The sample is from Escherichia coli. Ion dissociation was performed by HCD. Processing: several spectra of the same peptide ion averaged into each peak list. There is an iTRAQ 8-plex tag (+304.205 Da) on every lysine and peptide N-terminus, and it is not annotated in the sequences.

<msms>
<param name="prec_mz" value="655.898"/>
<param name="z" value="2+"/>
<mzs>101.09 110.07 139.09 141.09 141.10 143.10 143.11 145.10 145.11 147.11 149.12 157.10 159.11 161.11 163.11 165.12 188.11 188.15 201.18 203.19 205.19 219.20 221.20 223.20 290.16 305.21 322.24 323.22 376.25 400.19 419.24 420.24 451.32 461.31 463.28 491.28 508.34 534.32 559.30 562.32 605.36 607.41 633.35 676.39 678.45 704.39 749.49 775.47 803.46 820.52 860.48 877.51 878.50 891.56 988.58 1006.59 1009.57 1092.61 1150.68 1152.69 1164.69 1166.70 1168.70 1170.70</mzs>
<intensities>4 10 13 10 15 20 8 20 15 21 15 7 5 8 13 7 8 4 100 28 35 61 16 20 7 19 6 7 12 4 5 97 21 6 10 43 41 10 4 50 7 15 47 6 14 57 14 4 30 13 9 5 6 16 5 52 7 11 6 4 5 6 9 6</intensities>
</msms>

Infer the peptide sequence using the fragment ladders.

The neutral mass is 1309.781 Da for the 2+ precursor at m/z 655.898.

For the y series, read from the C-terminus and start from water plus a proton (19.018):
y1 451.32: +432.30 = K(+304.21)
y2 508.34: +57.02 = G
y3 607.41: +99.07 = V
y4 678.45: +71.04 = A
y5 749.49: +71.04 = A
y6 820.52: +71.03 = A
y7 891.56: +71.04 = A
Subtract the last y ion from the whole peptide (MH+): 419.23 = D with the terminal +304.21

b series, read from the N-terminus, starting from a proton (1.007):
b1 420.24: +419.23 = D with the terminal +304.21
b2 491.28: +71.04 = A
b3 562.32: +71.04 = A
b4 633.35: +71.03 = A
b5 704.39: +71.04 = A
b6 803.46: +99.07 = V
b7 860.48: +57.02 = G
From the final b ion to the full peptide (MH+, water subtracted): 432.30 = K(+304.21)

The assignment is DAAAAVGK, and calculation gives its mass as 1309.782 Da.

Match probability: 0.99
Assigned peaks: internal VG (157.10); whole tag (305.21); b1+ (420.24); y1+ (451.32); a2+ (463.28); b2+ (491.28); y2+ (508.34); a3+ (534.32); b3+ (562.32); a4+ (605.36); y3+ (607.41); b4+ (633.35); a5+ (676.39); y4+ (678.45); b5+ (704.39); y5+ (749.49); a6+ (775.47); b6+ (803.46); y6+ (820.52); b7+ (860.48); y7+ (891.56)